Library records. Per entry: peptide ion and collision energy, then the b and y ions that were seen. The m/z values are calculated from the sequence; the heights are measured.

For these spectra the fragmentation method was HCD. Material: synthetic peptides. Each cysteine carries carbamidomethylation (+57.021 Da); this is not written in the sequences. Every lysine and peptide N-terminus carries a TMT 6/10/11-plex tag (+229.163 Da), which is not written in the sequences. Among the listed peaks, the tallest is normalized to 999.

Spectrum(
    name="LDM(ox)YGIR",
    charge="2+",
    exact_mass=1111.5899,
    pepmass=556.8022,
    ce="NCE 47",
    peaks=[(175.119, 999, "y1"), (288.203, 60, "y2"), (343.254, 310, "b1"), (345.224, 120, "y3"), (458.281, 999, "b2"), (508.288, 200, "y4"), (605.317, 110, "b3"), (825.401, 20, "b5")]
)

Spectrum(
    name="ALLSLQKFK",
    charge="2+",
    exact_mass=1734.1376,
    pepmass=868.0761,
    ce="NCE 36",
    peaks=[(301.207, 819, "b1"), (376.276, 450, "y1"), (414.291, 999, "b2"), (504.834, 80, "y4++"), (523.344, 420, "y2"), (527.375, 709, "b3"), (561.376, 80, "y5++"), (604.892, 170, "y6++"), (606.908, 210, "b7++"), (614.407, 500, "b4"), (661.434, 140, "y7++"), (680.442, 170, "b8++"), (717.976, 290, "y8++"), (727.492, 260, "b5"), (855.550, 290, "b6"), (880.602, 410, "y3"), (1008.661, 440, "y4"), (1121.745, 310, "y5"), (1208.777, 889, "y6"), (1212.808, 300, "b7"), (1321.861, 480, "y7"), (1359.876, 150, "b8"), (1434.945, 310, "y8")]
)

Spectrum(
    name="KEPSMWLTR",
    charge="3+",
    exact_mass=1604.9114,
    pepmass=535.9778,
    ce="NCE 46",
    peaks=[(175.119, 949, "y1"), (276.167, 170, "y2"), (294.218, 170, "b1++"), (358.739, 380, "b2++"), (389.251, 140, "y3"), (407.265, 160, "b3++"), (450.781, 999, "b4++"), (516.302, 430, "b5++"), (575.330, 180, "y4"), (587.428, 120, "b1"), (609.341, 70, "b6++"), (665.883, 10, "b7++"), (706.370, 110, "y5"), (716.471, 110, "b2"), (793.403, 110, "y6"), (890.455, 569, "y7"), (900.555, 100, "b4"), (1019.498, 90, "y8"), (1031.596, 80, "b5")]
)

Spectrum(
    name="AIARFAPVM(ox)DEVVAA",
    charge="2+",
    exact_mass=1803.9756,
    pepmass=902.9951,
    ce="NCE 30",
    peaks=[(161.092, 50, "y2"), (260.160, 30, "y3"), (301.207, 60, "b1"), (414.291, 30, "b2"), (485.328, 10, "b3"), (528.332, 30, "b8++"), (601.849, 40, "b9++"), (641.430, 20, "b4"), (659.363, 260, "b10++"), (723.884, 859, "b11++"), (773.418, 999, "b12++"), (788.498, 20, "b5"), (822.953, 759, "b13++"), (858.471, 340, "b14++"), (859.535, 100, "b6"), (1055.656, 30, "b8"), (1317.719, 10, "b10"), (1446.761, 40, "b11"), (1545.830, 30, "b12")]
)

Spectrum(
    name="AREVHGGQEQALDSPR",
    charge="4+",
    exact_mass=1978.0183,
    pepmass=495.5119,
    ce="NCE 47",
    peaks=[(175.119, 420, "y1"), (229.158, 50, "b2++"), (272.172, 230, "y2"), (274.831, 280, "b5+++"), (293.679, 150, "b3++"), (293.838, 120, "b6+++"), (301.207, 20, "b1"), (312.845, 130, "b7+++"), (343.213, 120, "b4++"), (355.531, 50, "b8+++"), (359.204, 999, "y3"), (398.546, 20, "b9+++"), (411.743, 390, "b5++"), (440.254, 300, "b6++"), (457.308, 40, "b2"), (468.764, 679, "b7++"), (474.231, 549, "y4"), (532.794, 649, "b8++"), (586.351, 60, "b3"), (587.315, 270, "y5"), (597.315, 300, "b9++"), (658.352, 220, "y6"), (661.344, 90, "b10++"), (685.419, 40, "b4"), (786.410, 10, "y7"), (822.478, 30, "b5"), (936.521, 40, "b7")]
)

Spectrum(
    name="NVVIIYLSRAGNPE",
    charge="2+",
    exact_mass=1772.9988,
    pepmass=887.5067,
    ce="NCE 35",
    peaks=[(148.060, 30, "y1"), (245.113, 569, "y2"), (344.213, 949, "b1"), (359.156, 40, "y3"), (443.282, 999, "b2"), (487.215, 10, "y5"), (542.350, 909, "b3"), (643.316, 50, "y6"), (644.403, 160, "b9++"), (655.434, 649, "b4"), (679.922, 30, "b10++"), (708.432, 50, "b11++"), (730.348, 120, "y7"), (765.454, 280, "b12++"), (768.518, 430, "b5"), (813.980, 70, "b13++"), (843.432, 120, "y8"), (931.581, 180, "b6"), (1006.495, 280, "y9"), (1044.666, 80, "b7"), (1119.579, 300, "y10"), (1131.698, 20, "b8"), (1232.663, 330, "y11"), (1331.732, 270, "y12"), (1415.857, 10, "b11"), (1430.800, 100, "y13"), (1529.900, 20, "b12")]
)